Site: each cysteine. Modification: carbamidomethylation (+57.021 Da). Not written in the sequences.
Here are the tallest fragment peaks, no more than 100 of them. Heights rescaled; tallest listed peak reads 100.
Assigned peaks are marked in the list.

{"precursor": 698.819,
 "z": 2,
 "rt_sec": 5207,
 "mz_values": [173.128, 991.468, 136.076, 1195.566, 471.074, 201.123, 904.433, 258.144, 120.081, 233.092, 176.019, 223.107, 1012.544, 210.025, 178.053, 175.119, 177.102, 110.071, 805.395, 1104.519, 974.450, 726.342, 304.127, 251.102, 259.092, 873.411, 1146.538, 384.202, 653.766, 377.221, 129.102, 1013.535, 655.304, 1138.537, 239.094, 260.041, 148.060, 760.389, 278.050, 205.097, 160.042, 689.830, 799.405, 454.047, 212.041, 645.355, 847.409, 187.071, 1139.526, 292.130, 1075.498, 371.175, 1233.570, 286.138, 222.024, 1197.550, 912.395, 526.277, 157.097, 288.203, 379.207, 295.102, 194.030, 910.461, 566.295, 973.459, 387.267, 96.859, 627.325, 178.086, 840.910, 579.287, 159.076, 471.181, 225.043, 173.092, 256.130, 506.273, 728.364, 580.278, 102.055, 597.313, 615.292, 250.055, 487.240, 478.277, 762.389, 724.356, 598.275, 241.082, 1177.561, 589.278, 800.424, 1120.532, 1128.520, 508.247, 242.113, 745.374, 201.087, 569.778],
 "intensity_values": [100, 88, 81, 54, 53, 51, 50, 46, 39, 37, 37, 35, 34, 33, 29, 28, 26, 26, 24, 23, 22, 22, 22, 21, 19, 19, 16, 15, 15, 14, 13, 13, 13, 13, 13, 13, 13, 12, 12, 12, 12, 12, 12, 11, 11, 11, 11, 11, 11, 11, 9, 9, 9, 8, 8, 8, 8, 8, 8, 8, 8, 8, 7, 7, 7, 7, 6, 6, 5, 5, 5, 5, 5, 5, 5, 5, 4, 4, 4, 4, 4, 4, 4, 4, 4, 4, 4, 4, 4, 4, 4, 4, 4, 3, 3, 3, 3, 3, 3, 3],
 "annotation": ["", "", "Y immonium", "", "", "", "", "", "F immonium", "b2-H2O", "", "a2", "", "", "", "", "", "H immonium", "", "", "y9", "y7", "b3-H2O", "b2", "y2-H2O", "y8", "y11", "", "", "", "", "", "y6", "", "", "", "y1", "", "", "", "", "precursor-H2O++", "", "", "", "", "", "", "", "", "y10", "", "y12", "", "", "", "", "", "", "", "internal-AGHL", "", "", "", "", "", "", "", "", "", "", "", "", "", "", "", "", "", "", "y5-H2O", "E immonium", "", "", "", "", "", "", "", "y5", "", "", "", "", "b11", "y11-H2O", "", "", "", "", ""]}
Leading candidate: YSATTFAGHLAEE
P(correct): 90%
Also possible: none found
Modified residues: none | Calculated mass: 1395.6307 Da | Backbone bonds with an ion: 10 of 12 | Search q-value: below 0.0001 | Protein match: Luciferase-like domain-containing protein (PA4155, Q9HWM6) | Position in protein: 423-435 | Protein's organism: Pseudomonas aeruginosa | Observed mass: 1395.623 Da
Further peaks fit a co-eluting peptide: SLGFSGSDEEVIR/2 at m/z 698.34, with y1 175.119, b2 201.123, b3 258.144, y2 288.203, y3 387.267, y5 645.355, y7 847.409, y8 904.433, y9 991.468, y10 1138.537

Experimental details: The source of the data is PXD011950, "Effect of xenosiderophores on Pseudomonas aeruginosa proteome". Origin (species): Pseudomonas aeruginosa PAO1. Recorded for this sample: strain: PAO1; material: cell lysate; medium: iron-starvation medium. The enzyme used for digestion was trypsin. Measurements were performed with Q Exactive as the instrument.